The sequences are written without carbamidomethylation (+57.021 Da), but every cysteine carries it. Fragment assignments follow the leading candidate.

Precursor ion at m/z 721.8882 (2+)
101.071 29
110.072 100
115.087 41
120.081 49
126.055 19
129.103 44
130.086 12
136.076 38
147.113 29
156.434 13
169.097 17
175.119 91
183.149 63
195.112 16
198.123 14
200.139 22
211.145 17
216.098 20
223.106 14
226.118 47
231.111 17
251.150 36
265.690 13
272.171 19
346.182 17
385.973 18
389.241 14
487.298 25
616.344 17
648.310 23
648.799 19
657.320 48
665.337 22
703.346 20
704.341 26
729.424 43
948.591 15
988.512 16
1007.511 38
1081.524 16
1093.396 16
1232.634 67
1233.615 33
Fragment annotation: y1 +R (175.119); y4 +AIQ (487.298); y5 +E (616.344); y6 +I (729.424); y8 +YD (1007.511); y10 +PQ (1232.634); y11²⁺ +P (665.337); b2 +LP (211.145); a2 (183.149); Q immonium (101.071); Y immonium (136.076)
Assignment: LPPQYDIEAIQR [0.99]
Calculated mass: 1441.7565 Da
Backbone bonds with an ion: 7 of 11
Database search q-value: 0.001
Protein match: AAA+ ATPase domain-containing protein (CHLRE_16g685450v5, A0A2K3CUR8)
Position in protein: 3943-3954
Precursor neutral mass: 1441.762 Da
Residues the ladder does not order: P3-Q4, Y5-D6, A9-Q11

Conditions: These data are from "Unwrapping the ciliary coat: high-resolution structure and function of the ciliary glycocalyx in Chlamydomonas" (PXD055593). The sample originates from Chlamydomonas reinhardtii. The sample: strain: M32; genotype: wild type; material: isolated cilia. Digestion enzyme: trypsin. Peptides were fragmented with HCD and the spectra were recorded on Q Exactive HF.